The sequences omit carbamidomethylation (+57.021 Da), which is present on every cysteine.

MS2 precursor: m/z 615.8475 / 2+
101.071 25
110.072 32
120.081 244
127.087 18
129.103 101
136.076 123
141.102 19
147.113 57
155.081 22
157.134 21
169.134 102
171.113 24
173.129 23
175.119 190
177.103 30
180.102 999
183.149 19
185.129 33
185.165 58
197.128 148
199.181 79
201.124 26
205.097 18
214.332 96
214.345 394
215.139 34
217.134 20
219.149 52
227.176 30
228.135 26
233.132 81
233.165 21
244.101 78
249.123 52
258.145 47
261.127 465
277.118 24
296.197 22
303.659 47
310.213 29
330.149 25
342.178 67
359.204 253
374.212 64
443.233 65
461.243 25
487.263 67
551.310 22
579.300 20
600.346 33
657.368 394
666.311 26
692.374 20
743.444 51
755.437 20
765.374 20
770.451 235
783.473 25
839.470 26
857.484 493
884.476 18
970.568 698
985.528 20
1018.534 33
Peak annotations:
175.119  y1
359.204  y3
487.263  y4
600.346  y5
657.368  y6
770.451  y7
857.484  y8
970.568  y9
261.127  b2
374.212  b3
461.243  b4
342.178  y3-NH3
839.470  y8-H2O
197.128  b2-CH4SO
310.213  b3-CH4SO
443.233  b4-H2O
233.132  a2
171.113  int LG
173.129  int LS-CO
201.124  int LS
258.145  int SLG
101.071  Q immonium
Leading candidate: LM[+15.9949]LSLGLQPSR
Assignment confidence: near certain
Elemental formula: C53H95N15O16S
Theoretical neutral mass: 1229.6802 Da
Bonds covered: 8 of 10
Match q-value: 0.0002
From protein: Pentatricopeptide repeat-containing protein 1, mitochondrial (PTCD1, O75127)
Taxon: Homo sapiens

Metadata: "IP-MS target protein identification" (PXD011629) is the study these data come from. Proteins were digested with trypsin. Fragmentation method: HCD.